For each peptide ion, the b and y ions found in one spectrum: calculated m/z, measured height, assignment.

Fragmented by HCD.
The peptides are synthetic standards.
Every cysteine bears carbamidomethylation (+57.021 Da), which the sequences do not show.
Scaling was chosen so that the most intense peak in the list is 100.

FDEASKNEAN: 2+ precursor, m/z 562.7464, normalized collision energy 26
133.061 34 y1
204.098 7 y2
263.103 100 b2
392.145 28 b3
461.201 19 b8²⁺
463.182 16 b4
496.720 11 b9²⁺
575.278 14 y5
662.310 45 y6
733.348 43 y7
862.390 44 y8
921.395 21 b8
977.417 26 y9
992.432 27 b9

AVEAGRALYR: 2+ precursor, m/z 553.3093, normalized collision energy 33
171.113 75 b2
175.119 100 y1
403.735 100 y7²⁺
931.500 50 b9

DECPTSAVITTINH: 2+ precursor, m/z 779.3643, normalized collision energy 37
156.077 100 y1
245.077 53 b2
270.120 68 y2
383.204 20 y3
405.107 30 b3
484.251 23 y4
577.314 4 y11²⁺
585.299 34 y5
698.383 27 y6
761.277 3 b7
797.452 13 y7
868.489 8 y8
955.521 10 y9
1056.568 4 y10
1153.621 14 y11